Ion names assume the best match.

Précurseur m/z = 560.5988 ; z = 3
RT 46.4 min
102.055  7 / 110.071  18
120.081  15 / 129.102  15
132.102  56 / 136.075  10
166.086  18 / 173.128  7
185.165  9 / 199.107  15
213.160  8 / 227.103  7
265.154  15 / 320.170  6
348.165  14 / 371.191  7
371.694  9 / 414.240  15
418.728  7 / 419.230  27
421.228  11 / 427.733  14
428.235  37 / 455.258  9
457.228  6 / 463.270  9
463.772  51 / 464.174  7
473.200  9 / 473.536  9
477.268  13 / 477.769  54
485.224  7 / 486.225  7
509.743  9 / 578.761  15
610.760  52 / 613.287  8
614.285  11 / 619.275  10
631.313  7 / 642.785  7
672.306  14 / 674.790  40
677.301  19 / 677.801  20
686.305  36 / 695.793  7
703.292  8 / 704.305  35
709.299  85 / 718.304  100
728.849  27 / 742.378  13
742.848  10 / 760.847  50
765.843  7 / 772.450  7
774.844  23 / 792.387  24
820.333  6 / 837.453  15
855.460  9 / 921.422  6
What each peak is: y1 +L = 132.102; b3 +RC[+57.0215]M[+15.9949] = 464.174; b9(2+) = 610.760; b10(2+) +Q = 674.790; b11(2+) +S = 718.304; b12(2+) +I = 774.844; b11-18(2+) = 709.299; b12-18(2+) = 765.843; immonium E = 102.055
Peptide call: RC[+57.0215]M[+15.9949]LQDREDQSIL
Assignment confidence: 99%
Competing matches: none in contention
PTMs: carbamidomethylation on C2 and oxidation on M3
Elemental formula: C66H114N22O25S2
Monoisotopic mass: 1678.7767 Da
Precursor mass error: -1.3 ppm
Matched intensity: 31%
From protein: Myosin-10 (MYH10, P35580)
Residues: 163-175
Precursor neutral mass: 1678.775 Da

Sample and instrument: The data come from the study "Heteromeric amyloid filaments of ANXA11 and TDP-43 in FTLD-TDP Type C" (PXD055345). The sample was prepared from Homo sapiens. Conditions of this sample: material: prefrontal cortex, sarkosyl-insoluble filament extract; clinical group: FTLD-TDP type C; extract: sarkosyl-insoluble, chymotrypsin digest; fraction: 1. Protease for the digest: chymotrypsin. The mass spectrometer used was Q Exactive Plus, with HCD as the fragmentation method.